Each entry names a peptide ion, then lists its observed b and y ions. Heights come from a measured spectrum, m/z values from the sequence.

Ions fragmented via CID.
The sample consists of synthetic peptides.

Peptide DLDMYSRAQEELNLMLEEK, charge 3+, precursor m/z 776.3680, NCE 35
229.118 <4> "b2+"
276.155 <10> "y2+"
325.165 <1> "y5++"
344.145 <21> "b3+"
405.198 <21> "y3+"
438.728 <2> "y7++"
441.195 <3> "b7++"
475.186 <11> "b4+"
495.270 <5> "y8++"
518.282 <40> "y4+"
540.743 <12> "b9++"
559.792 <1> "y9++"
605.264 <12> "b10++"
624.313 <4> "y10++"
638.249 <16> "b5+"
649.323 <62> "y5+"
669.785 <57> "b11++"
688.342 <8> "y11++"
723.861 <6> "y12++"
725.281 <6> "b6+"
726.327 <59> "b12++"
762.407 <36> "y6+"
783.349 <11> "b13++"
801.911 <9> "y13++"
839.891 <100> "b14++"
845.427 <36> "y14++"
876.450 <63> "y7+"
881.382 <9> "b7+"
905.411 <54> "b15++"
952.419 <45> "b8+"
961.953 <51> "b16++"
989.534 <21> "y8+"
992.479 <35> "y16++"
1026.474 <24> "b17++"
1080.478 <15> "b9+"
1090.996 <22> "b18++"
1106.535 <1> "y18++"
1118.576 <8> "y9+"
1209.521 <7> "b10+"
1247.619 <8> "y10+"
1338.563 <6> "b11+"
1446.714 <1> "y12+"
1451.647 <4> "b12+"
1565.690 <1> "b13+"
1678.774 <1> "b14+"
1809.815 <1> "b15+"

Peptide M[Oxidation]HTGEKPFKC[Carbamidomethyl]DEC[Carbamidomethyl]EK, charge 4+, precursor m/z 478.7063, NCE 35
147.113 <1> "y1+"
222.089 <2> "b4++"
234.108 <1> "b6+++"
276.155 <2> "y2+"
283.118 <1> "y4++"
285.102 <12> "b2+"
315.481 <1> "b8+++"
323.465 <1> "y7+++"
350.658 <2> "b6++"
358.180 <1> "b9+++"
372.488 <1> "y8+++"
386.149 <4> "b3+"
399.184 <3> "b7++"
404.839 <34> "y9+++"
411.523 <2> "b10+++"
420.647 <10> "y6++"
436.186 <7> "y3+"
443.171 <2> "b4+"
447.537 <12> "y10+++"
449.866 <16> "b11+++"
472.718 <8> "b8++"
490.551 <1> "y11+++"
509.559 <13> "y12+++"
543.241 <36> "y13+++"
546.223 <1> "b13+++"
558.228 <8> "y8++"
565.229 <12> "y4+"
572.213 <23> "b5+"
588.927 <18> "y14+++"
589.237 <18> "b14+++"
606.755 <100> "y9++"
616.781 <1> "b10++"
670.802 <3> "y10++"
674.295 <2> "b11++"
680.256 <7> "y5+"
700.308 <6> "b6+"
735.324 <1> "y11++"
763.834 <1> "y12++"
797.361 <1> "b7+"
814.358 <1> "y13++"
818.831 <1> "b13++"
840.286 <3> "y6+"
944.429 <1> "b8+"
968.381 <2> "y7+"
1115.450 <1> "y8+"
1212.502 <1> "y9+"

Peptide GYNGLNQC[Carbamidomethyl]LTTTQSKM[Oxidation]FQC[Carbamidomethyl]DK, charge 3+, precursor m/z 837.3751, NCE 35
262.140 <1> "y2+"
335.135 <2> "b3+"
349.152 <1> "y5++"
392.156 <2> "b4+"
422.170 <2> "y3+"
486.717 <1> "y7++"
505.241 <4> "b5+"
530.234 <1> "y8++"
550.229 <2> "y4+"
594.263 <2> "y9++"
619.283 <2> "b6+"
644.787 <6> "y10++"
695.310 <7> "y11++"
697.297 <2> "y5+"
745.834 <8> "y12++"
747.342 <5> "b7+"
802.376 <12> "y13++"
844.333 <1> "y6+"
882.392 <30> "y14++"
907.373 <1> "b8+"
907.414 <1> "b16++"
946.421 <31> "y15++"
972.428 <5> "y7+"
980.948 <1> "b17++"
1003.442 <100> "y16++"
1020.457 <1> "b9+"
1059.460 <1> "y8+"
1059.984 <14> "y17++"
1088.495 <49> "y18++"
1121.504 <1> "b10+"
1145.517 <22> "y19++"
1182.506 <1> "b20++"
1187.518 <1> "y9+"
1222.552 <1> "b11+"
1288.566 <1> "y10+"
1323.600 <1> "b12+"
1389.614 <1> "y11+"
1490.661 <1> "y12+"
1603.745 <1> "y13+"

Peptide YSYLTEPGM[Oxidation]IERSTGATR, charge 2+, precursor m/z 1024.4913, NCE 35
347.204 <1> "y3+"
404.225 <3> "y4+"
414.166 <4> "b3+"
495.770 <3> "y9++"
505.273 <4> "y5+"
527.250 <3> "b4+"
569.288 <1> "y10++"
592.305 <27> "y6+"
628.298 <4> "b5+"
646.325 <100> "y12++"
710.846 <2> "y13++"
728.842 <1> "b12++"
748.406 <38> "y7+"
757.340 <12> "b6+"
772.359 <1> "b13++"
817.912 <4> "y15++"
851.393 <2> "b15++"
854.393 <4> "b7+"
877.449 <4> "y8+"
886.912 <3> "b16++"
899.444 <7> "y16++"
911.415 <7> "b8+"
937.435 <3> "b17++"
942.960 <1> "y17++"
1058.450 <1> "b9+"
1137.568 <1> "y10+"
1171.534 <1> "b10+"
1194.590 <1> "y11+"
1291.642 <10> "y12+"
1300.577 <5> "b11+"
1420.685 <1> "y13+"
1456.678 <3> "b12+"
1521.733 <1> "y14+"
1543.710 <2> "b13+"
1634.817 <1> "y15+"
1644.757 <1> "b14+"
1701.779 <1> "b15+"
1772.816 <2> "b16+"
1873.864 <5> "b17+"
1884.912 <1> "y17+"

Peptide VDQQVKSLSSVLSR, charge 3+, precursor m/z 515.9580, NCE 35
175.119 <5> "y1+"
188.121 <1> "y3++"
215.103 <6> "b2+"
237.655 <2> "y4++"
262.151 <22> "y2+"
281.171 <4> "y5++"
324.687 <13> "y6++"
343.161 <4> "b3+"
349.695 <4> "b6++"
375.235 <100> "y3+"
381.229 <4> "y7++"
393.211 <3> "b7++"
424.745 <3> "y8++"
449.753 <27> "b8++"
471.220 <13> "b4+"
474.303 <28> "y4+"
488.793 <22> "y9++"
493.269 <15> "b9++"
536.785 <13> "b10++"
538.327 <16> "y10++"
561.336 <44> "y5+"
570.288 <30> "b5+"
586.320 <33> "b11++"
602.356 <15> "y11++"
642.862 <21> "b12++"
648.367 <92> "y6+"
666.386 <41> "y12++"
686.378 <9> "b13++"
698.383 <6> "b6+"
723.899 <30> "y13++"
761.452 <2> "y7+"
785.415 <11> "b7+"
848.484 <6> "y8+"
898.499 <11> "b8+"
985.531 <4> "b9+"
1072.563 <2> "b10+"
1171.632 <1> "b11+"

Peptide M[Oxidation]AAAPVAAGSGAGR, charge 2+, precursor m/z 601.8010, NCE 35
175.119 <1> "y1+"
219.080 <15> "b2+"
232.140 <1> "y2+"
288.148 <1> "y7++"
290.117 <18> "b3+"
303.178 <1> "y3+"
360.199 <2> "y4+"
361.154 <30> "b4+"
373.201 <1> "y9++"
421.728 <3> "y10++"
447.231 <2> "y5+"
457.246 <3> "y11++"
458.207 <1> "b5+"
492.765 <1> "y12++"
504.252 <8> "y6+"
528.283 <1> "y13++"
557.275 <7> "b6+"
575.290 <7> "y7+"
628.312 <3> "b7+"
646.327 <9> "y8+"
699.349 <6> "b8+"
745.395 <1> "y9+"
756.371 <1> "b9+"
842.448 <100> "y10+"
843.403 <29> "b10+"
900.424 <1> "b11+"
913.485 <33> "y11+"
971.461 <2> "b12+"
984.522 <12> "y12+"
1028.483 <1> "b13+"
1055.559 <1> "y13+"

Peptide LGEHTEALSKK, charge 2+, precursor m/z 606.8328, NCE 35
171.113 <1> "b2+"
269.635 <1> "b5++"
275.208 <11> "y2+"
300.155 <4> "b3+"
334.156 <1> "b6++"
338.205 <1> "y6++"
362.240 <26> "y3+"
369.674 <1> "b7++"
426.217 <1> "b8++"
437.214 <31> "b4+"
457.259 <98> "y8++"
469.733 <1> "b9++"
475.324 <14> "y4+"
521.780 <31> "y9++"
533.780 <16> "b10++"
538.262 <20> "b5+"
546.361 <42> "y5+"
550.291 <87> "y10++"
667.305 <27> "b6+"
675.404 <41> "y6+"
738.342 <30> "b7+"
776.451 <100> "y7+"
851.426 <76> "b8+"
913.510 <39> "y8+"
938.458 <62> "b9+"
1042.553 <4> "y9+"
1066.553 <66> "b10+"
1099.574 <4> "y10+"

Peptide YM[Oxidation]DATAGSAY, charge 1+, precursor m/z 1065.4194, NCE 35
311.106 <2> "b2+"
340.150 <1> "y3+"
397.172 <1> "y4+"
426.133 <9> "b3+"
468.209 <5> "y5+"
497.170 <11> "b4+"
569.257 <24> "y6+"
598.218 <22> "b5+"
640.294 <5> "y7+"
669.255 <43> "b6+"
726.276 <18> "b7+"
755.321 <12> "y8+"
813.308 <39> "b8+"
884.345 <100> "b9+"
902.356 <4> "y9+"

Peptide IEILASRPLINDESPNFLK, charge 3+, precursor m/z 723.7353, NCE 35
243.134 <15> "b2+"
260.197 <1> "y2+"
261.158 <1> "y4++"
353.200 <1> "y6++"
356.218 <15> "b3+"
392.240 <1> "b7++"
407.265 <1> "y3+"
417.721 <1> "y7++"
469.302 <7> "b4+"
475.235 <1> "y8++"
497.308 <3> "b9++"
521.308 <1> "y4+"
532.256 <5> "y9++"
540.339 <7> "b5+"
553.850 <5> "b10++"
588.798 <5> "y10++"
610.872 <9> "b11++"
618.361 <7> "y5+"
627.371 <3> "b6+"
645.340 <2> "y11++"
668.385 <5> "b12++"
693.867 <11> "y12++"
705.393 <23> "y6+"
732.906 <1> "b13++"
771.917 <11> "y13++"
776.422 <6> "b14++"
783.472 <12> "b7+"
815.433 <43> "y14++"
834.436 <21> "y7+"
850.952 <75> "y15++"
880.525 <1> "b8+"
907.494 <61> "y16++"
949.463 <6> "y8+"
955.505 <16> "b17++"
964.036 <100> "y17++"
993.609 <4> "b9+"
1012.047 <4> "b18++"
1028.557 <6> "y18++"
1063.505 <6> "y9+"
1106.693 <4> "b10+"
1176.589 <1> "y10+"
1220.736 <1> "b11+"
1289.674 <1> "y11+"
1335.763 <1> "b12+"
1386.726 <1> "y12+"
1542.828 <1> "y13+"
1700.897 <1> "y15+"

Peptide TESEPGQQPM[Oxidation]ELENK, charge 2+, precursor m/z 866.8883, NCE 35
261.156 <3> "y2+"
318.130 <1> "b3+"
390.198 <3> "y3+"
447.172 <8> "b4+"
503.282 <6> "y4+"
544.225 <1> "b5+"
566.769 <1> "y9++"
595.280 <1> "y10++"
601.246 <1> "b6+"
632.325 <3> "y5+"
643.806 <100> "y11++"
708.327 <5> "y12++"
729.305 <9> "b7+"
751.843 <20> "y13++"
779.360 <1> "y6+"
857.364 <27> "b8+"
876.413 <33> "y7+"
954.416 <1> "b9+"
1004.472 <16> "y8+"
1101.452 <2> "b10+"
1132.530 <2> "y9+"
1189.552 <3> "y10+"
1230.494 <4> "b11+"
1286.604 <52> "y11+"
1343.578 <6> "b12+"
1415.647 <1> "y12+"
1472.621 <5> "b13+"
1502.679 <1> "y13+"
1586.664 <2> "b14+"

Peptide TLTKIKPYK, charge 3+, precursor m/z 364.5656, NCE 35
147.113 <3> "y1+"
204.118 <3> "y3++"
215.139 <15> "b2+"
222.644 <1> "b4++"
268.166 <1> "y4++"
279.186 <1> "b5++"
310.176 <2> "y2+"
316.187 <2> "b3+"
324.708 <2> "y5++"
343.234 <22> "b6++"
388.755 <3> "y6++"
407.229 <9> "y3+"
439.279 <100> "y7++"
444.282 <3> "b4+"
473.292 <4> "b8++"
495.821 <22> "y8++"
535.324 <2> "y4+"
557.366 <1> "b5+"
648.408 <5> "y5+"
685.461 <1> "b6+"
776.503 <1> "y6+"

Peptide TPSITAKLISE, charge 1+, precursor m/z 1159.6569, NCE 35
348.177 <1> "y3+"
399.224 <2> "b4+"
461.261 <1> "y4+"
500.271 <2> "b5+"
571.309 <5> "b6+"
589.356 <4> "y5+"
660.393 <3> "y6+"
699.404 <18> "b7+"
761.440 <4> "y7+"
812.488 <33> "b8+"
874.524 <4> "y8+"
925.572 <100> "b9+"
961.556 <9> "y9+"
1012.604 <39> "b10+"
1058.609 <1> "y10+"

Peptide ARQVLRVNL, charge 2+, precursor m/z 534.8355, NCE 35
228.140 <34> "b4++"
228.146 <34> "b2+"
246.145 <12> "y2+"
251.161 <1> "y4++"
284.682 <3> "b5++"
345.213 <9> "y3+"
356.204 <13> "b3+"
357.237 <2> "y6++"
362.732 <78> "b6++"
412.267 <30> "b7++"
421.266 <55> "y7++"
455.272 <34> "b4+"
499.317 <9> "y8++"
501.314 <33> "y4+"
568.357 <38> "b5+"
614.398 <44> "y5+"
713.467 <45> "y6+"
724.458 <2> "b6+"
823.526 <11> "b7+"
841.525 <100> "y7+"
937.569 <1> "b8+"
997.627 <1> "y8+"